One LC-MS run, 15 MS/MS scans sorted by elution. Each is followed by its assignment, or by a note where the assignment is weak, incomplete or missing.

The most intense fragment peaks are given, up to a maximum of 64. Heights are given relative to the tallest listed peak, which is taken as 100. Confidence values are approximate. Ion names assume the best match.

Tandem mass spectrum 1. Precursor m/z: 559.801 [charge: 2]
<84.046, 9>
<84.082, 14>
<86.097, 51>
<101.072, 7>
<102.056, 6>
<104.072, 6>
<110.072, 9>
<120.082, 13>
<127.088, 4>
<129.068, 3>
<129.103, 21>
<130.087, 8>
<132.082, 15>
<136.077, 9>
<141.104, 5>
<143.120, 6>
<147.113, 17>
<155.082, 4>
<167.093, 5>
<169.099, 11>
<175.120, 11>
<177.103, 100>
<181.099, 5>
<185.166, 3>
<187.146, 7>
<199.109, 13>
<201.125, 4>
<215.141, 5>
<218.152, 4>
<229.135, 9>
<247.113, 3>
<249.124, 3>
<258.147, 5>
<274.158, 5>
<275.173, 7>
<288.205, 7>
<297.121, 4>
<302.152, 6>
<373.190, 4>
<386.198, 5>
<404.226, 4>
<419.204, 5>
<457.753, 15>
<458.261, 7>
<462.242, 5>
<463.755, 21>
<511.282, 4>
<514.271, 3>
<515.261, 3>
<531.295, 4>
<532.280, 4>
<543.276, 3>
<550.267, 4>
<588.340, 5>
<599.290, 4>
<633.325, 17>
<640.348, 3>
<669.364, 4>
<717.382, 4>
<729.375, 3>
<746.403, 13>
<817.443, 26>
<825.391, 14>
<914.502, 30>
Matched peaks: 147.11: y_1+, 275.17: y_2+, 532.28: y_4+, 633.33: y_5+, 746.40: y_6+, 817.44: y_7+, 914.50: y_8+, 457.75: y_8++, 302.15: b_2+, 373.19: b_3+, 129.10: y_1-H2O+, 130.09: y_1-NH3+, 258.15: y_2-NH3+, 514.27: y_4-H2O+, 729.38: y_6-NH3+, 177.10: a_1+, 274.16: a_2+, 141.10: internal PA-CO, 169.10: internal PA, 187.15: internal LT-CO, 215.14: internal LT, 84.05: imm(E-H2O), 84.08: imm(K-NH3), 86.10: imm(L/I), 101.07: imm(Q), 102.06: imm(E), 120.08: imm(F)
Potential peptides:
* [Carbamidomethyl]-FPALTQEQK: 85%

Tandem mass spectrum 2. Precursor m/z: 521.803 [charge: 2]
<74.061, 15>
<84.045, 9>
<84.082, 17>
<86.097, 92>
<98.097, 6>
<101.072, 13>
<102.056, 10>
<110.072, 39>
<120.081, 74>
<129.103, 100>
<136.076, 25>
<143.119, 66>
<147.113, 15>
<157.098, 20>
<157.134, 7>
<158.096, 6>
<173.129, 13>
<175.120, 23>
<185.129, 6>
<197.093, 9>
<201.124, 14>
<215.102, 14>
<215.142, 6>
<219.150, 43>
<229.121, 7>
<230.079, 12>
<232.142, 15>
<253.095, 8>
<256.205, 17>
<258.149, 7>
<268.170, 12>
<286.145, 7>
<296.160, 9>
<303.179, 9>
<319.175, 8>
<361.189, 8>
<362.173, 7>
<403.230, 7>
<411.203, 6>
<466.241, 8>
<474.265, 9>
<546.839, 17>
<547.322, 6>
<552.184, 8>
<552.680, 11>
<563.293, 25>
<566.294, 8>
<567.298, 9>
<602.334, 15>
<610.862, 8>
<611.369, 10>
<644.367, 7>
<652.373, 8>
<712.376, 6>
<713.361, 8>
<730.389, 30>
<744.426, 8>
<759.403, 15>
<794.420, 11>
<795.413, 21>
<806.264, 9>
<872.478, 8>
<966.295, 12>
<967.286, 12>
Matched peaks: 175.12: y_1+, 303.18: y_2+, 229.12: b_2+, 201.12: a_2+, 84.05: imm(Q-NH3), 86.10: imm(L/I), 101.07: imm(Q)
Potential peptides:
* DLALDVIQR: 10%
* AARRQVEGR: 10%
* RRQKPSDR: 5%
Different peptides fit this precursor.

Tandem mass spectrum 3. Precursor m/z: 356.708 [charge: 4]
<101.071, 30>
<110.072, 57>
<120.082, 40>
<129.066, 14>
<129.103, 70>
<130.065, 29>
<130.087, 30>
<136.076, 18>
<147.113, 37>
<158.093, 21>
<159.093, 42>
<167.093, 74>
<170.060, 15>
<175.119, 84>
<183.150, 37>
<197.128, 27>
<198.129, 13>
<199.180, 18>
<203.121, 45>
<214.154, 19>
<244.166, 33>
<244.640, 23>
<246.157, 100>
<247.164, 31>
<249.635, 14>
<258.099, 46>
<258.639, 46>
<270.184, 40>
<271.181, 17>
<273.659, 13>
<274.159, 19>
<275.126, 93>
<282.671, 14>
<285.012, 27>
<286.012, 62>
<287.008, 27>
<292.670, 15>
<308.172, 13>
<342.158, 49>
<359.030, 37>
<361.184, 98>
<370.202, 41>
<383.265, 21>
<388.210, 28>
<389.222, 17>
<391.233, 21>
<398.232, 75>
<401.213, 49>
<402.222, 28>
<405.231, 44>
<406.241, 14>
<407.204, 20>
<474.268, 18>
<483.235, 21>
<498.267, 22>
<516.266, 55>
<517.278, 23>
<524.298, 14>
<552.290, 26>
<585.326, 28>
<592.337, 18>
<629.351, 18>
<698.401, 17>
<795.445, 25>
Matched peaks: 147.11: y_1+, 244.17: y_2+, 391.23: y_3+, 698.40: y_5+, 795.45: y_6+, 398.23: y_6++, 275.13: b_2+, 388.21: b_3+, 516.27: b_4+, 258.64: b_4++, 629.35: b_5+, 129.10: y_1-H2O+, 130.09: y_1-NH3+, 370.20: b_3-H2O+, 249.64: b_4-H2O++, 552.29: internal PIH[Carbamidomethyl]F, 101.07: imm(Q), 110.07: imm(H), 120.08: imm(F)
Potential peptides:
* HHLQIPIH[Carbamidomethyl]FPK: 75%

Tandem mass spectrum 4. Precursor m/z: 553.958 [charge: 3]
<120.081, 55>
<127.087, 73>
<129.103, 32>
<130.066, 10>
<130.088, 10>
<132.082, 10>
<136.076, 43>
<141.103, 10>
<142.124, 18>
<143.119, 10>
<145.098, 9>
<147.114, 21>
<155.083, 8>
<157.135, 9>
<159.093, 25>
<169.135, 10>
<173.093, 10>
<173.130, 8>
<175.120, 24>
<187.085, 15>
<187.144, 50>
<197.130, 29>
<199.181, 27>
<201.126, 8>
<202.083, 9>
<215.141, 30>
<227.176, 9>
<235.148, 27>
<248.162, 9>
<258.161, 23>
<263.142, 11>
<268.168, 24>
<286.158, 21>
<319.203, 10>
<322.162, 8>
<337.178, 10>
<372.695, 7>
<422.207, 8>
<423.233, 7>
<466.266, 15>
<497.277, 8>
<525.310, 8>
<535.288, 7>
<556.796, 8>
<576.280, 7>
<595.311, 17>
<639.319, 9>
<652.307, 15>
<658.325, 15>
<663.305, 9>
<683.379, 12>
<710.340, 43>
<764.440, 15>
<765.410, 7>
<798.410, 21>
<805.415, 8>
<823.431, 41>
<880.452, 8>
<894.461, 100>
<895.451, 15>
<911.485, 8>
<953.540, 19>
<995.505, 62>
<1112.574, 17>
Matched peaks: 147.11: y_1+, 525.31: y_4+, 683.38: y_6+, 798.41: y_7+, 911.49: y_8+, 1112.57: y_10+, 556.80: y_10++, 286.16: b_2+, 129.10: y_1-H2O+, 130.09: y_1-NH3+, 201.13: y_2-NH3+, 894.46: y_8-NH3+, 258.16: a_2+, 136.08: imm(Y), 159.09: imm(W)
Potential peptides:
* VWYVSNIDGTH[Carbamidomethyl]IAK: 70%

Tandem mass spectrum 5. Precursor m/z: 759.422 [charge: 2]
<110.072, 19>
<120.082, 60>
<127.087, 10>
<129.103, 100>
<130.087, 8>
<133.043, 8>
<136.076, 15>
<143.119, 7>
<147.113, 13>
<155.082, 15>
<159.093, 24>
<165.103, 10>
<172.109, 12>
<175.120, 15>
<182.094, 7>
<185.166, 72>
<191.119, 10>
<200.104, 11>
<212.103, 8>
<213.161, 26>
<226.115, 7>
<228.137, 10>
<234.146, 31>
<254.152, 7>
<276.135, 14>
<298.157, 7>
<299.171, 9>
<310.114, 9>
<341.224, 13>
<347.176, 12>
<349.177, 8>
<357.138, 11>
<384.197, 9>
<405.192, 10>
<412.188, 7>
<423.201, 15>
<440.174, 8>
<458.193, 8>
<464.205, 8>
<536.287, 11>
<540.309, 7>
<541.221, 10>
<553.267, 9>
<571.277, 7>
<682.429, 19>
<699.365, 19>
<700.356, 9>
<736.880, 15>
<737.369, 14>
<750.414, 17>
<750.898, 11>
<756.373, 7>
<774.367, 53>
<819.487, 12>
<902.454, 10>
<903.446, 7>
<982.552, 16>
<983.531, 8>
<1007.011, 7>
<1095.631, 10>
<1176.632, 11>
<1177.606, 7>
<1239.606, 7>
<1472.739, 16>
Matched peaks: 175.12: y_1+, 682.43: y_6+, 819.49: y_7+, 982.55: y_8+, 1095.63: y_9+, 310.11: b_3+, 423.20: b_4+, 536.29: b_5+, 405.19: b_4-H2O+, 750.41: prec-H2O++, 750.90: prec-NH3++, 110.07: imm(H), 136.08: imm(Y)
Potential peptides:
* [Formyl]-HGSIIYHPSLLPR: 65%
* [Formyl]-HGSIIYHPSILPR: 10%
* HGS[Formyl]IIYHPSLLPR: 5%

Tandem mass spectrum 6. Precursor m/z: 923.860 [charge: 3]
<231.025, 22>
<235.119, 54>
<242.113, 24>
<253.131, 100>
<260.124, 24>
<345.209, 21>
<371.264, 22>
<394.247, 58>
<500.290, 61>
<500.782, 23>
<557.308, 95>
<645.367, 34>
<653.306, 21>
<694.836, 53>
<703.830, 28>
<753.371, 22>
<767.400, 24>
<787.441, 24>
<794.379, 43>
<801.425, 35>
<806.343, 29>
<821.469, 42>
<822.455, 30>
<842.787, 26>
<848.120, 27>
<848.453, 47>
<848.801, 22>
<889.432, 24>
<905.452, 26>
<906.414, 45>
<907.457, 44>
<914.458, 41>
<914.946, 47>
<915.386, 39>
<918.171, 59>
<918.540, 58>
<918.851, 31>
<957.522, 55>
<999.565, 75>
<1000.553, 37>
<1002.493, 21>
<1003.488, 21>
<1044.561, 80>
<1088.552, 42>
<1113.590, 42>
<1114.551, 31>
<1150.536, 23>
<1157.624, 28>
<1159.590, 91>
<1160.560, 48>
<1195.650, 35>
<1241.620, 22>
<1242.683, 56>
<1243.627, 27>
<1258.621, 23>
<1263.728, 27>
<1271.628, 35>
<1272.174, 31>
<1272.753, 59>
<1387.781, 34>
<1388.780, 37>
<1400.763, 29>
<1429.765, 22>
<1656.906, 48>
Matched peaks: 645.37: y_6+, 394.25: y_7++, 999.57: y_9+, 500.29: y_9++, 1113.59: y_10+, 557.31: y_10++, 889.43: y_16-H2O++, 1157.62: y_21-H2O++, 918.17: prec-NH3+++
Potential peptides:
* VKPIRPIGIFSGYVENPDK[Methyl]TAANIR: 25%
* VKPIRPIGIFSGYVENPD[Methyl]KTAANIR: 5%
These differ only in where the modification sits.

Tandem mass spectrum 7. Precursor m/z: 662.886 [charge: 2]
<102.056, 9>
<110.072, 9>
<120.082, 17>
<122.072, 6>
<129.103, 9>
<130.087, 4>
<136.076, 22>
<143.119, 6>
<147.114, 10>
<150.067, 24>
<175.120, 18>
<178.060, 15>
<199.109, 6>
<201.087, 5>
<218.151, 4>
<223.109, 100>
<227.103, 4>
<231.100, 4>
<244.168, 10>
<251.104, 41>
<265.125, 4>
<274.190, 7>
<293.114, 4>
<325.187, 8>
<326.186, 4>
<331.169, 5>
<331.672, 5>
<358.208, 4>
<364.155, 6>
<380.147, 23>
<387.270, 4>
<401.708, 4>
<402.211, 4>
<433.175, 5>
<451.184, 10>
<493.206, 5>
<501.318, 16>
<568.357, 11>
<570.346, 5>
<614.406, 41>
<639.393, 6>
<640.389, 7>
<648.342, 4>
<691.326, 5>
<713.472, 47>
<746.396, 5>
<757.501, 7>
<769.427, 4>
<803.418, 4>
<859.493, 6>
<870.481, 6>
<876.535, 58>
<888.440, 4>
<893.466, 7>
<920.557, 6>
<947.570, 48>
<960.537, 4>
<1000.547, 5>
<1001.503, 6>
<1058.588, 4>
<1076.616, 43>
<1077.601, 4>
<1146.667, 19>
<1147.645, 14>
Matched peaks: 147.11: y_1+, 218.15: y_2+, 746.40: b_6+, 859.49: b_7+, 960.54: b_8+, 129.10: y_1-H2O+, 130.09: y_1-NH3+, 102.06: imm(E), 120.08: imm(F)
Potential peptides:
* K[Methyl]VEDLFLTFAK: 35%

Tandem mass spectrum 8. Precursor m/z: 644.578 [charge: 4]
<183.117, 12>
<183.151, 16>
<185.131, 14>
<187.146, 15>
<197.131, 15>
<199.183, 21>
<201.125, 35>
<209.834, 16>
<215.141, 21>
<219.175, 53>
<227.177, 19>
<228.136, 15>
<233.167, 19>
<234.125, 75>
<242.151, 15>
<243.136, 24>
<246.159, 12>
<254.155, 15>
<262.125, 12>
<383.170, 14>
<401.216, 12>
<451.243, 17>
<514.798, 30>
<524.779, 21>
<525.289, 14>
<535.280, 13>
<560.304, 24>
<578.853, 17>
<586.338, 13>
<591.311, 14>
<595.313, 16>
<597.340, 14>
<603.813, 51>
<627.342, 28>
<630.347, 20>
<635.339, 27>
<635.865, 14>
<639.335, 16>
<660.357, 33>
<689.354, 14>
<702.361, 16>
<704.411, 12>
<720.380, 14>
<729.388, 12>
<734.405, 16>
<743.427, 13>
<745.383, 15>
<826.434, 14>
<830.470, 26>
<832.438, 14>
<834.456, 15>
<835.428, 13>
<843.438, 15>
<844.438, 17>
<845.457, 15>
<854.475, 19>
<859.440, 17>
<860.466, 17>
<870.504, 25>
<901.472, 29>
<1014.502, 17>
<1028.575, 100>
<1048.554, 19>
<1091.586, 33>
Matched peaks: 401.22: y_3+, 630.35: y_5+, 844.44: y_7+, 901.47: y_8+, 451.24: y_8++, 1048.55: y_9+, 524.78: y_9++, 560.30: y_10++, 603.81: y_11++, 660.36: y_12++, 826.43: y_7-H2O+
Potential peptides:
* VANILHDDC[Carbamidomethyl]AFLSAFGDVSK[Methyl]PER: 30%
* VANILHDDC[Carbamidomethyl]AFLSAFGD[Methyl]VSKPER: 5%
These differ only in where the modification sits.

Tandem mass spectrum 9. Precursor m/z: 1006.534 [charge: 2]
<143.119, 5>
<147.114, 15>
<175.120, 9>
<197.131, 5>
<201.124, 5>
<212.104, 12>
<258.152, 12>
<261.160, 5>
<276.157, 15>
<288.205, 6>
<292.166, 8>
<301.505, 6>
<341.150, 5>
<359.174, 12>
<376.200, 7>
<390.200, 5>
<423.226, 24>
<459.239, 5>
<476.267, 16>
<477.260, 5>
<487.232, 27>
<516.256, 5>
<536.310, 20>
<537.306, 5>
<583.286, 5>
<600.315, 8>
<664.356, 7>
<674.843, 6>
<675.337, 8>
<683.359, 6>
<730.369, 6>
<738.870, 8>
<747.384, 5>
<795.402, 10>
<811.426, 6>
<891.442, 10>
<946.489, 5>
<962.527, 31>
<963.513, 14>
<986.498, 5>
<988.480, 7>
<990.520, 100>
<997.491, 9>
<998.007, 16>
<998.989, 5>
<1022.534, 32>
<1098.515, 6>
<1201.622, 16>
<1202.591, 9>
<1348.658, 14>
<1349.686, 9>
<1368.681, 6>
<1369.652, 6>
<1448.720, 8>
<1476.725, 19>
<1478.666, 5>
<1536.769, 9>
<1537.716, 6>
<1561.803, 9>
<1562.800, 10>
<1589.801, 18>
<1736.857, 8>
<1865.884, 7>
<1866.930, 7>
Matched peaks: 147.11: y_1+, 276.16: y_2+, 423.23: y_3+, 536.31: y_4+, 664.36: y_5+, 811.43: y_6+, 1022.53: y_8+, 1536.77: y_14+, 476.27: b_3+, 891.44: b_8+, 990.52: b_9+, 1201.62: b_11+, 1348.66: b_12+, 674.84: b_12++, 1476.73: b_13+, 738.87: b_13++, 1589.80: b_14+, 795.40: b_14++, 1736.86: b_15+, 459.24: b_3-NH3+, 730.37: b_13-NH3++, 292.17: a_2+, 998.01: prec-NH3++, 212.10: internal PN, 261.16: internal LF, 390.20: internal LFE, 600.32: internal PNFQL, 747.38: internal PNFQLF
Potential peptides:
* [Carbamidomethyl]-YVRPGGGFVPNFQLFEK: 60%

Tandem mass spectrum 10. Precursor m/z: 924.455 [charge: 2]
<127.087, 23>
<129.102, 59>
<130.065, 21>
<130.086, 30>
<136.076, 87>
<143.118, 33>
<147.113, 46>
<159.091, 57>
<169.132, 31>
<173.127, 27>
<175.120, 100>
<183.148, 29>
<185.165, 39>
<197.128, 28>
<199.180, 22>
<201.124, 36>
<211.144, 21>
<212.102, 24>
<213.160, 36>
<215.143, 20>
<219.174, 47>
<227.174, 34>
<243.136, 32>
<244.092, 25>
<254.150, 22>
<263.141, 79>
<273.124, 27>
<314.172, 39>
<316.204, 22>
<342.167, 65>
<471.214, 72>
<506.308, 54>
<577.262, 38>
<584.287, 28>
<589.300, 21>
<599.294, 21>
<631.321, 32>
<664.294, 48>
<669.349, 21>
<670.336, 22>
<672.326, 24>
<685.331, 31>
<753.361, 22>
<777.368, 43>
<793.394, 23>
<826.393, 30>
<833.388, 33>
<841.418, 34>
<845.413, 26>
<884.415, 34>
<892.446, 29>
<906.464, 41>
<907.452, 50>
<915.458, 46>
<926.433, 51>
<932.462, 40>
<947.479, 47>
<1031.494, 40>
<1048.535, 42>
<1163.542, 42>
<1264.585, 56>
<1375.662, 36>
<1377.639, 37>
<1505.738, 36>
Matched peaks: 175.12: y_1+, 577.26: y_5+, 664.29: y_6+, 777.37: y_7+, 947.48: y_9+, 1048.54: y_10+, 1163.54: y_11+, 1264.59: y_12+, 342.17: b_3+, 471.21: b_4+, 584.29: b_5+, 685.33: b_6+, 1031.49: y_10-NH3+, 314.17: a_3+, 915.46: prec-H2O++
Potential peptides:
* [Formyl]-EALELTDTGLLSGSEER: 90%

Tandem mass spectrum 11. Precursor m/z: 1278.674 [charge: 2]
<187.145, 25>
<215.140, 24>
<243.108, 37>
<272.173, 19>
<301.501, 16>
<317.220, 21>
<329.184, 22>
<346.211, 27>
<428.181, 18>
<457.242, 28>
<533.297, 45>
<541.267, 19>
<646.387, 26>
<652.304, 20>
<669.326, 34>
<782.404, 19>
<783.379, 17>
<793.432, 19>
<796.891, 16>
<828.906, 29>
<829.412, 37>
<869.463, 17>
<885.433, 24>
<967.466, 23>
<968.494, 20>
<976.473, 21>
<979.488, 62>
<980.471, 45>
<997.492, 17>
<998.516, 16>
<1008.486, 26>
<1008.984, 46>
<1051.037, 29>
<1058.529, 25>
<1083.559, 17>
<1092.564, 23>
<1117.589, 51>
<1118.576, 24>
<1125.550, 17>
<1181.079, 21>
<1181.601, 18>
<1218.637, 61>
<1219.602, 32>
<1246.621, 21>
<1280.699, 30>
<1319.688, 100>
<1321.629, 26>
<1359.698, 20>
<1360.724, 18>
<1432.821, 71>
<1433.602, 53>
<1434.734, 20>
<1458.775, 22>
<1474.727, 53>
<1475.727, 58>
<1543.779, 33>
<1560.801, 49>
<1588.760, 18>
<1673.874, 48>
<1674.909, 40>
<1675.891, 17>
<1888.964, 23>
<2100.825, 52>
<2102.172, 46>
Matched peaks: no assignments
Potential peptides: no confident match

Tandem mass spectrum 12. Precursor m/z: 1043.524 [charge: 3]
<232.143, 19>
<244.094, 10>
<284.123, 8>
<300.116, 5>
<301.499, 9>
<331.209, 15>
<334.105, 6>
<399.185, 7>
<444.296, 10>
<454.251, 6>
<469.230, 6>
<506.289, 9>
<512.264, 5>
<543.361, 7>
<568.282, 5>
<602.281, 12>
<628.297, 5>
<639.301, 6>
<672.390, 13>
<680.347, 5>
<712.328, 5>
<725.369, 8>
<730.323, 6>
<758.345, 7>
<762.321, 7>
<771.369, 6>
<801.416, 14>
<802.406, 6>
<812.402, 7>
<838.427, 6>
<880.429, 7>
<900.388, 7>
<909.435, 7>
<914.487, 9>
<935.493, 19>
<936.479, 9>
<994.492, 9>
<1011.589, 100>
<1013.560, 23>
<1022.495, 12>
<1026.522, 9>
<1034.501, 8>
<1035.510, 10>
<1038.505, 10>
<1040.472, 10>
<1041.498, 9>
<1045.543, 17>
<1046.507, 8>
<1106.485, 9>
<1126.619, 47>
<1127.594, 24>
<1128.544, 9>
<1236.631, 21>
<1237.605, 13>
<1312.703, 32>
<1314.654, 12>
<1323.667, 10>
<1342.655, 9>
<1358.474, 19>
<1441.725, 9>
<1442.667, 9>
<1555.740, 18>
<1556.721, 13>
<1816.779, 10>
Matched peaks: no assignments
Potential peptides: no reliable match

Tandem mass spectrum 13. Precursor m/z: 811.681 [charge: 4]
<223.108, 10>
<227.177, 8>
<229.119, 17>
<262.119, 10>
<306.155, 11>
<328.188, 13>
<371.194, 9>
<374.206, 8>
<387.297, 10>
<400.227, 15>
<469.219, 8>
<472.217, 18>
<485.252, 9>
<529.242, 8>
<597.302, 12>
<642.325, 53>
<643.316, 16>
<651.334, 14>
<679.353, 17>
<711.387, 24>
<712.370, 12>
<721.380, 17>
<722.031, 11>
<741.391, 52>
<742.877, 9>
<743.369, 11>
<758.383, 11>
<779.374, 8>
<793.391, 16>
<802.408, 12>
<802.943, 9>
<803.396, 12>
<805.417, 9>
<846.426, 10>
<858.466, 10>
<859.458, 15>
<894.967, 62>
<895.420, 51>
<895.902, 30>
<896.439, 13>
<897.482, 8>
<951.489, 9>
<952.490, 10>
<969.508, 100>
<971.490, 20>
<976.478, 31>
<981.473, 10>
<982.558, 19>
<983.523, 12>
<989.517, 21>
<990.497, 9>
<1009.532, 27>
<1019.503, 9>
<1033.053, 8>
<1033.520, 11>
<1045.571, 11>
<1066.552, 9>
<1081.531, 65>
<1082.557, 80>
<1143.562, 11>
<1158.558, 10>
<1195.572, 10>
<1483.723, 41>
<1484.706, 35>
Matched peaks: 387.30: y_3+, 1483.72: y_12+, 846.43: y_14++, 976.48: y_16++, 651.33: y_16+++, 1081.53: y_18++, 721.38: y_18+++, 472.22: b_4+, 529.24: b_5+, 642.33: b_6+, 741.39: b_7+, 371.19: b_7++, 969.51: b_9+, 485.25: b_9++, 951.49: b_9-H2O+, 952.49: b_9-NH3+, 306.16: internal PAH, 328.19: internal VLD, 374.21: internal PLY, 469.22: internal YPAH
Potential peptides:
* RAEDGIVLDLPLYPAHPQDFHEVEDLIK[Methyl]: 10%
* RAEDGIVLDLPLYPAHPQDFHE[Methyl]VEDLIK: 5%
* RAEDGIVLDLPLYPAHPQD[Methyl]FHEVEDLIK: 5%
* RAEDGIVLDLPLYPAHPQDFHEVE[Methyl]DLIK: 5%
These differ only in where the modification sits.

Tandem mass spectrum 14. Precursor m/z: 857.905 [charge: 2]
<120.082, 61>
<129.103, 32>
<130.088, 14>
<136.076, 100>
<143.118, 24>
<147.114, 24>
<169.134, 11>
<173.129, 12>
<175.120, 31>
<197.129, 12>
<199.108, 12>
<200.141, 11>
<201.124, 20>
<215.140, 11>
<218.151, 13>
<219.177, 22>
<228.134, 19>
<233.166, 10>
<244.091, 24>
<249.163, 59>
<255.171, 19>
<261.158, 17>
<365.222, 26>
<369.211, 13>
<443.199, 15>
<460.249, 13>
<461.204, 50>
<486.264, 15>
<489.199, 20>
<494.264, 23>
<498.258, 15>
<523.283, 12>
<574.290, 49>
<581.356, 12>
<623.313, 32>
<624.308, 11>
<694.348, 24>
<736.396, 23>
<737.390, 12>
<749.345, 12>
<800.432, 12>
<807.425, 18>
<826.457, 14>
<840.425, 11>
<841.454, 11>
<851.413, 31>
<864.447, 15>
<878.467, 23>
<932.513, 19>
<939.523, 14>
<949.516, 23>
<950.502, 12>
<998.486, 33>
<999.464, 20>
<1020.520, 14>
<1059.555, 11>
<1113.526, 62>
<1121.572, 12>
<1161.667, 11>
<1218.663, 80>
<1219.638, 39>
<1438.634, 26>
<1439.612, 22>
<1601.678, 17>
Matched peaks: 147.11: y_1+, 218.15: y_2+, 365.22: y_3+, 494.26: y_4+, 623.31: y_5+, 736.40: y_6+, 851.41: y_7+, 998.49: y_8+, 1113.53: y_9+, 1438.63: y_12+, 1601.68: y_13+, 489.20: b_4+, 129.10: y_1-H2O+, 130.09: y_1-NH3+, 200.14: y_2-H2O+, 201.12: y_2-NH3+, 249.16: a_2+, 461.20: a_4+, 120.08: imm(F), 136.08: imm(Y)
Potential peptides:
* LYD[Dehydrated]DIDFDIEEFAK: 45%
* LYDD[Dehydrated]IDFDIEEFAK: 45%
These differ only in where the modification sits.

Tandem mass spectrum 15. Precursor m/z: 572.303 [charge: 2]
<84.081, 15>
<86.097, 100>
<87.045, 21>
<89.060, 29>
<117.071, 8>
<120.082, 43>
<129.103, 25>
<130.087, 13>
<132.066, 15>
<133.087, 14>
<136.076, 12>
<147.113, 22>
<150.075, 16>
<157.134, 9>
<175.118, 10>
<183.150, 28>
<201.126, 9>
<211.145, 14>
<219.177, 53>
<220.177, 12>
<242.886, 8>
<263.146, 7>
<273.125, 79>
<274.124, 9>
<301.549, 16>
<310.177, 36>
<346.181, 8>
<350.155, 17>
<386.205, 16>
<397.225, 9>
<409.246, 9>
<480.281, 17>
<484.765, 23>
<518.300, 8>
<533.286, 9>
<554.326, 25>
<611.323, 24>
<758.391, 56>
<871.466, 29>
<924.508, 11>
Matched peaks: 147.11: y_1+, 310.18: y_2+, 409.25: y_3+, 480.28: y_4+, 611.32: y_5+, 758.39: y_6+, 871.47: y_7+, 484.77: y_8++, 273.13: b_2+, 386.21: b_3+, 533.29: b_4+, 129.10: y_1-H2O+, 130.09: y_1-NH3+, 183.15: internal PL-CO, 211.15: internal PL, 350.16: internal FMA, 84.08: imm(K-NH3), 86.10: imm(L/I), 120.08: imm(F), 136.08: imm(Y)
Potential peptides:
* [Formyl]-FPLFMAVYK: 85%

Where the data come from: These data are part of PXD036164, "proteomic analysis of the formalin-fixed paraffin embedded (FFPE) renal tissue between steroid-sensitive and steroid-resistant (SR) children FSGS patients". The sample was prepared from Homo sapiens. Sample conditions: material: kidney biopsy, formalin-fixed paraffin-embedded; clinical group: focal segmental glomerulosclerosis (children). Cleavage enzyme: trypsin. The fragmentation method was HCD, and the measurements were made on Q Exactive HF.